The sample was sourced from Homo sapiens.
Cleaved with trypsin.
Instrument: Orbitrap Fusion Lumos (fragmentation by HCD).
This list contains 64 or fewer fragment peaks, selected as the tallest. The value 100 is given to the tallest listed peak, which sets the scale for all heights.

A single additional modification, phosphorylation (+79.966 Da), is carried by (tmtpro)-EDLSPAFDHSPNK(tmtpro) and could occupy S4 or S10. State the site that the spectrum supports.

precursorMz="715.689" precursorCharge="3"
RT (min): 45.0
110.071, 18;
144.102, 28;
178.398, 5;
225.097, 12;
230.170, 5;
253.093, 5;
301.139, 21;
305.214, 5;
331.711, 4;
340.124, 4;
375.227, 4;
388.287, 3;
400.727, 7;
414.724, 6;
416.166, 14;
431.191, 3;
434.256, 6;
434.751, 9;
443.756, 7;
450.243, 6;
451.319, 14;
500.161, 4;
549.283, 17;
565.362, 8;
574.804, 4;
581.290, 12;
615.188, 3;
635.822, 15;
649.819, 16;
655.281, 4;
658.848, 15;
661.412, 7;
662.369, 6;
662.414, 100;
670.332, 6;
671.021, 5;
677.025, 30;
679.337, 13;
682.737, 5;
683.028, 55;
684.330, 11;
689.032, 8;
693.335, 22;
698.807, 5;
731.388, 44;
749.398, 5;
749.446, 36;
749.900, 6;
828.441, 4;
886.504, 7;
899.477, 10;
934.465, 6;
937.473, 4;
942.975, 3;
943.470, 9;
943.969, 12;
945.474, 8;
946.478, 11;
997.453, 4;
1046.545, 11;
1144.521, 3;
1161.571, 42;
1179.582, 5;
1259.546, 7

Site = S4; peptide = (tmtpro)-EDLS(ph)PAFDHSPNK(tmtpro). Putting the modification on S4 matches y5++ at 443.756, y9++ at 658.848 and y4+ at 749.446; putting it on S10 does not.

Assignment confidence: secure, 99%
Interpreted peaks: y1+ at 451.32, y2+ at 565.36, y3+ at 662.41, y3++ at 331.71, y4+ at 749.45, y4++ at 375.23, y5+ at 886.50, y5++ at 443.76, y7++ at 574.80, y9++ at 658.85, b1+ at 434.26, b2+ at 549.28, b3+ at 662.37, b6+ at 997.45, b7+ at 1144.52, b8+ at 1259.55, b9++ at 698.81, y5-H2O++ at 434.75, y11-H3PO4++ at 749.90, b4-H3PO4+ at 731.39, b5-H3PO4+ at 828.44, b6-H3PO4+ at 899.48, b7-H3PO4+ at 1046.55, b8-H3PO4+ at 1161.57, b9-H3PO4++ at 649.82, b10-H3PO4++ at 693.34, p-H3PO4+++ at 683.03, internal HS at 225.10, internal DH at 253.09, internal DHS at 340.12, internal PAFD at 431.19, internal PAFDHS at 655.28, immonium H at 110.07, cleaved tag at 305.21